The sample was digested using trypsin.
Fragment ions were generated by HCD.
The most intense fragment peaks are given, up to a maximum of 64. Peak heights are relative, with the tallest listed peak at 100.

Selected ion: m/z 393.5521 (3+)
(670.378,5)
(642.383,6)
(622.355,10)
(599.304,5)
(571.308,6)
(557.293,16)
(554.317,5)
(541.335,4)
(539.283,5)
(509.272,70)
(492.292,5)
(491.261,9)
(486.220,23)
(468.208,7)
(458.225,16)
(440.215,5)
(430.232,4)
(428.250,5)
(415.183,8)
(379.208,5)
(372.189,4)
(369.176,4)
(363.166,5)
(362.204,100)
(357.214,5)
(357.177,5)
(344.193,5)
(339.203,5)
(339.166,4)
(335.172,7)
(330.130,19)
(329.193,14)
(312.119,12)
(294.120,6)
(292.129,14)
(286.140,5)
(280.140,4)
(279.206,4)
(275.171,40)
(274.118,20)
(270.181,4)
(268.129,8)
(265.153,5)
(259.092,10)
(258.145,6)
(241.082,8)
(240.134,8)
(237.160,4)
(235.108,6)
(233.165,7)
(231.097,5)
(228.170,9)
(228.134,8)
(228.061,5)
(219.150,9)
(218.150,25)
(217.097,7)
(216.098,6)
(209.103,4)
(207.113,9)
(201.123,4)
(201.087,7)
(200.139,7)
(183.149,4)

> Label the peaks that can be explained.
362.204 is y4; 509.272 is y5; 275.171 is y3; 218.150 is y2; 274.118 is int(FSG-H2O); 330.130 is int(EEA); 458.225 is int(KEEA); 557.293 is b5; 292.129 is int(FSG); 312.119 is int(EEA-H2O); 259.092 is int(EE); 622.355 is y6; 228.170 is b2; 491.261 is y5-H2O; 207.113 is int(FS-CO); 241.082 is int(EE-H2O); 200.139 is y2-H2O; 201.087 is int(EA); 217.097 is int(FS-H2O); 235.108 is int(FS); 216.098 is int(SGA); 258.145 is y3-NH3; 642.383 is a6; 363.166 is int(FSGA); 357.214 is b3; 670.378 is b6; 539.283 is b5-H2O; 339.203 is b3-H2O; 231.097 is int(EE-CO); 344.193 is y4-H2O; 201.123 is y2-NH3

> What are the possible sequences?
VKEEALFSGAK
Confidence: 99%
Alternatives: -

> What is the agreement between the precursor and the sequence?
Error in ppm: +0.2 (calculated m/z 393.5520).

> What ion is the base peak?
The peak at m/z 362.204 is the ion y4, which here means the last 4 residues (SGAK), charge 1+.

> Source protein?
Sulfur oxidation protein SoxB (soxB, Q8KDM5), residues 235 to 245.

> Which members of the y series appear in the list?
y2, y3, y4, y5 and y6.